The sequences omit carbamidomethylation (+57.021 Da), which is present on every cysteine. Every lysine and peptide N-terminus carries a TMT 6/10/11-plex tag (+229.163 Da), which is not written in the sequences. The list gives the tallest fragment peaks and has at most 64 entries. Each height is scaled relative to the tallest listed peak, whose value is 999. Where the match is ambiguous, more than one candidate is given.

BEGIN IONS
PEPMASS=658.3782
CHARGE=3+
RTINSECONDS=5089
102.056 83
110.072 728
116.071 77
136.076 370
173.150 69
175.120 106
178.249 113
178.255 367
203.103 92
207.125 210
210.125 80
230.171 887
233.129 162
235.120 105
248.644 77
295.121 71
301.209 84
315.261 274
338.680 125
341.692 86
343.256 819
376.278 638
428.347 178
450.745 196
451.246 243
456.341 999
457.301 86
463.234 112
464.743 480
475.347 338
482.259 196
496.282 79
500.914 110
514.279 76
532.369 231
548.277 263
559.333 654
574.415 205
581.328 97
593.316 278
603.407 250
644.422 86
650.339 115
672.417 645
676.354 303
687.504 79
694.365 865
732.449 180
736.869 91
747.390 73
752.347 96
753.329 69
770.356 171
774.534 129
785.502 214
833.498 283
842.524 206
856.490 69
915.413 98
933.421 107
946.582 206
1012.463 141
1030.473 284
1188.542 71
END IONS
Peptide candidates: {"SFETPHVLTQ(deam)AGVK": "confident"}
Modifications: deamidation on Q10 | Molecular formula: C84[13C]8H147N19[15N]2O26 | Matched intensity: 38% | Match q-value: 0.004 | Protein: Amidohydrolase (Dhaf_1389, B8G2C7) | Residues: 289-302 | Taxon: Desulfitobacterium hafniense | Order not fixed by the main ion series: S1-E3, P5-H6
Identified fragments: 230.17 tag ion | 694.37 b4 | 110.07 H immonium | 376.28 y1 | 464.74 b6 2+ | 475.35 y2 | 676.35 b4-H2O | 833.50 y6 | 593.32 b3 | 603.41 y4 | 532.37 y3 | 946.58 y7 | 732.45 y5 | 102.06 E immonium | 514.28 b7 2+

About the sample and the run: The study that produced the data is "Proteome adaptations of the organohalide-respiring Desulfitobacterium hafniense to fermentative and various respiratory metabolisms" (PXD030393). The sample was obtained from Desulfitobacterium hafniense DCB-2. Experimental condition: strain: DCB-2; material: cells; extract: OFF-Gel peptide fraction; fraction: 05. Digested with trypsin. The fragmentation method was HCD, and the measurements were made on Orbitrap Fusion Lumos.